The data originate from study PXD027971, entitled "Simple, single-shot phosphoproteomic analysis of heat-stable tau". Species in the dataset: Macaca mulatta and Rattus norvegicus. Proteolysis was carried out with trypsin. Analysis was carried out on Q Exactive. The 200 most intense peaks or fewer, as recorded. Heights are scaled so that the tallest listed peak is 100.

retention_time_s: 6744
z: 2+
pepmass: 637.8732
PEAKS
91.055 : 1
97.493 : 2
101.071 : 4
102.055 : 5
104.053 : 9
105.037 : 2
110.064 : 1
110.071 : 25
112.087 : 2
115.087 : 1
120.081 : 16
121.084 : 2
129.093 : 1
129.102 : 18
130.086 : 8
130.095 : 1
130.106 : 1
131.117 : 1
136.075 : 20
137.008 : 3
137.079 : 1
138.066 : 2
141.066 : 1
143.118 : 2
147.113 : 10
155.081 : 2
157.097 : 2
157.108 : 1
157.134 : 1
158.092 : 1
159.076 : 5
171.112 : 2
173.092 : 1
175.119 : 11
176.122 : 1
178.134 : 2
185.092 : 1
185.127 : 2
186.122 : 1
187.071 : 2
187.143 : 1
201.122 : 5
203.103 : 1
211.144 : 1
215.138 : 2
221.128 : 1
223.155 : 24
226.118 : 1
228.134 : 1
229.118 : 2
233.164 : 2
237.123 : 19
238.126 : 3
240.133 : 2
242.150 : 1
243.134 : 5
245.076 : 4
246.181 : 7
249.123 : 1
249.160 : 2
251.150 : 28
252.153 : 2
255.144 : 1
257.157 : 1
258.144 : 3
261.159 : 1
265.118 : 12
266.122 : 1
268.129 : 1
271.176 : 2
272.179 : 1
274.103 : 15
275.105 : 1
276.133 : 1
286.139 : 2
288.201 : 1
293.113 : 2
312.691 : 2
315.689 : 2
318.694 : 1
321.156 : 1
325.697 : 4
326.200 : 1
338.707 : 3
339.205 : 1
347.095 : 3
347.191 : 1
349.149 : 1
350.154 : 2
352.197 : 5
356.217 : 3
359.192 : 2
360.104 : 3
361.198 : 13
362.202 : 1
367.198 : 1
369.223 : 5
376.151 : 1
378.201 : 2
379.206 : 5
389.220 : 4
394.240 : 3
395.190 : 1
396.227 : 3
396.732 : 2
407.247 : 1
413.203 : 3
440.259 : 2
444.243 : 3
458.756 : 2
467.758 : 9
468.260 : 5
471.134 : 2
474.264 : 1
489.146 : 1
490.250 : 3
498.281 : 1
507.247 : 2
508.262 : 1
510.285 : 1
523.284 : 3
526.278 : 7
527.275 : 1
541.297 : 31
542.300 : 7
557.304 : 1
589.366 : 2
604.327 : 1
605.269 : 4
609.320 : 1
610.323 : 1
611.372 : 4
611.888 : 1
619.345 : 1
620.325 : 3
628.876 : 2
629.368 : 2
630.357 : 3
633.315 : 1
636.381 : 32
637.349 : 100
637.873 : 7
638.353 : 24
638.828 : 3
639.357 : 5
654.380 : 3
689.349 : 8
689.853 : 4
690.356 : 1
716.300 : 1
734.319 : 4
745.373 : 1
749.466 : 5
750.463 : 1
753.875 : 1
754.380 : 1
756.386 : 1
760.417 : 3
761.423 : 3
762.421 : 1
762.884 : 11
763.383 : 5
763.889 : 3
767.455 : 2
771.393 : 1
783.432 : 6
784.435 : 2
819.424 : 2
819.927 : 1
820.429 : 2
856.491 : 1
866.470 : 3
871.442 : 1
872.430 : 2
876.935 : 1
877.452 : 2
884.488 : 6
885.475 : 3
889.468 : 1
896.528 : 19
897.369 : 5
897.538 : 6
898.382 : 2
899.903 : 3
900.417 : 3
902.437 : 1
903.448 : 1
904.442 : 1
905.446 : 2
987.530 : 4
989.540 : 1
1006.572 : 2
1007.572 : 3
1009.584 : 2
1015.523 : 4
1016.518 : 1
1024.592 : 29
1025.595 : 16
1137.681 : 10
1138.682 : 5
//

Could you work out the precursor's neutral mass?
The value is 1273.732 Da, the product of (m/z − 1.00728) and 2.

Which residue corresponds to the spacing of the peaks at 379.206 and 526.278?
That is a gap of 147.072, so it matches phenylalanine (F) (residue mass 147.068).

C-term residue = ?
The residue is arginine (R).

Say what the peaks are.
175.119 (y1+); 369.223 (y3+); 440.259 (y4+); 318.694 (y6++); 749.466 (y7+); 896.528 (y8+); 1024.592 (y9+); 1137.681 (y10+); 251.150 (b2+); 379.206 (b3+); 526.278 (b4+); 157.108 (y1-H2O+); 158.092 (y1-NH3+); 255.144 (y2-NH3+); 352.197 (y3-NH3+); 619.345 (y6-NH3+); 1007.572 (y9-NH3+); 361.198 (b3-H2O+); 508.262 (b4-H2O+); 223.155 (a2+); 498.281 (a4+); 628.876 (parent-H2O++); 629.368 (parent-NH3++); 637.873 (parent++); 389.220 (internal-LQF); 101.071 (Imm-Q); 110.071 (Imm-H); 112.087 (Imm-R-NH3); 120.081 (Imm-F); 121.084 (Imm-F isotope); 176.122 (y1+ isotope); 252.153 (b2+ isotope); 362.202 (b3-H2O+ isotope); 750.463 (y7+ isotope); 897.538 (y8+ isotope); 1025.595 (y9+ isotope); 1138.682 (y10+ isotope)

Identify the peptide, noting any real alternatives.
HLQFIPVAPPR
Reliability: very strong, 99%

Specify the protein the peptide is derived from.
Dystroglycan 1 (DAG1, I0FPJ6, Macaca mulatta), residues 714 to 724 (shared; other genes: 1).

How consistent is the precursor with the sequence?
The deviation from the calculated m/z of 637.8720 is +1.8 ppm.

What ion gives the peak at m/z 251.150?
m/z 251.150, ion b2+, the first 2 residues (HL), charge 1+.

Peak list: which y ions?
y1, y3, y4, y6, y7, y8, y9 and y10.